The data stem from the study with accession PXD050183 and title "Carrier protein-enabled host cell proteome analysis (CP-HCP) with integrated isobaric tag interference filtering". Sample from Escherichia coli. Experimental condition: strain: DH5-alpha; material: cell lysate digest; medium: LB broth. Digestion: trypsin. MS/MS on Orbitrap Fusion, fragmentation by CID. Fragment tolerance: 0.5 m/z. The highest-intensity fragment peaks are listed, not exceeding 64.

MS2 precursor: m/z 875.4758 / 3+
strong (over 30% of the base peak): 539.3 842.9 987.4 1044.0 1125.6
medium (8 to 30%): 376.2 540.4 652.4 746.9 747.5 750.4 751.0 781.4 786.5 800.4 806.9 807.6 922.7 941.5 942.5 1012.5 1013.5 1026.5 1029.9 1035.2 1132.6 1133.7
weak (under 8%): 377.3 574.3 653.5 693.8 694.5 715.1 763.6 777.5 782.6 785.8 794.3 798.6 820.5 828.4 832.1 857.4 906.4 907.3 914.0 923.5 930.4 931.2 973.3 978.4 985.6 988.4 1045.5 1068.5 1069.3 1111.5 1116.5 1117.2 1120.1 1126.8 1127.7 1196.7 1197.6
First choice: LLPHIPADQFPAQALAC[Carbamidomethyl]ELYK[TMT6plex], probability 0.99
Molecular formula: C119[13C]4H191N28[15N]O32S
Calculated mass: 2623.4035 Da
Error: +0.8 ppm
Share of listed intensity explained: 73%
Backbone bonds with an ion: 13 of 20
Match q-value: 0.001
Precursor neutral mass: 2623.406 Da
Fragment ions:
- 376.2: y1
- 377.3: y1 iso1
- 539.3: y2
- 540.4: y2 iso1
- 574.3: b5
- 652.4: y3
- 653.5: y3 iso1
- 746.9: y11++
- 750.4: b14++
- 781.4: y4
- 782.6: y4 iso1
- 800.4: y19+++
- 806.9: b15++
- 820.5: y12++
- 842.9: b16++
- 857.4: b8
- 922.7: b17++
- 941.5: y5
- 985.6: b9
- 987.4: b18++
- 1012.5: y6
- 1013.5: y6 iso1
- 1026.5: y16++
- 1044.0: b19++
- 1125.6: y7
- 1132.6: b10
- 1196.7: y8
- 1197.6: y8 iso1